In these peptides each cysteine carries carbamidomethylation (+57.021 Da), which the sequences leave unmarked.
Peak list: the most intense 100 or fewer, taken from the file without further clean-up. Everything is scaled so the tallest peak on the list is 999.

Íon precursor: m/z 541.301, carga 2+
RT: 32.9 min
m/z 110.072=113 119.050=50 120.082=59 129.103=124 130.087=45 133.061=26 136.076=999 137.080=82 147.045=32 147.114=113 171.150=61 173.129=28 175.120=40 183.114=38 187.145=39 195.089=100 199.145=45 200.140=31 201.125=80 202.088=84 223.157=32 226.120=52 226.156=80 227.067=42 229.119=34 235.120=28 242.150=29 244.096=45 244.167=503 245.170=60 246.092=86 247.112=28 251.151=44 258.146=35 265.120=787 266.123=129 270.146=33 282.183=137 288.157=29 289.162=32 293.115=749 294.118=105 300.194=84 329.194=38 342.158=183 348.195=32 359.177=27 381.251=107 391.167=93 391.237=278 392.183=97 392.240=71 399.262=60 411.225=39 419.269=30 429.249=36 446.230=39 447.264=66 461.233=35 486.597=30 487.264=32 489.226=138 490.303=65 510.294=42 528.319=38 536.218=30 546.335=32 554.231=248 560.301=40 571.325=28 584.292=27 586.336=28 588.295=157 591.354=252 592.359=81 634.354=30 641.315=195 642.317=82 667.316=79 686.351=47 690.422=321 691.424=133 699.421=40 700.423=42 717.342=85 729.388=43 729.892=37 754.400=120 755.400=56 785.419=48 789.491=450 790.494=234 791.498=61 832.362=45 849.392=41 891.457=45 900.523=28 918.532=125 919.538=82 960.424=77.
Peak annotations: 147.114 (y1) | 244.167 (y2) | 391.237 (y3) | 490.303 (y4) | 591.354 (y5) | 690.422 (y6) | 789.491 (y7) | 918.532 (y8) | 293.115 (b2) | 392.183 (b3) | 129.103 (y1-H2O) | 130.087 (y1-NH3) | 226.156 (y2-H2O) | 900.523 (y8-H2O) | 265.120 (a2) | 171.150 (internal-VV-CO) | 173.129 (internal-VT-CO) | 183.114 (internal-VT-H2O) | 199.145 (internal-VV) | 201.125 (internal-VT) | 229.119 (internal-EV) | 282.183 (internal-VVT-H2O) | 300.194 (internal-VVT) | 348.195 (internal-TVF) | 399.262 (internal-VVTV) | 447.264 (internal-VTVF) | 120.082 (immonium F) | 136.076 (immonium Y) | 137.080 (immonium Y 13C) | 245.170 (y2 13C) | 266.123 (a2 13C) | 294.118 (b2 13C) | 392.240 (y3 13C) | 592.359 (y5 13C) | 691.424 (y6 13C) | 790.494 (y7 13C) | 791.498 (y7 13C2) | 919.538 (y8 13C)
Assignment: YEVVTVFPK
Confidence: 99%
Backbone bonds with an ion: 8 of 8; Residues the ladder does not order: none

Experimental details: Origin (species): Homo sapiens. Dissociation method: HCD.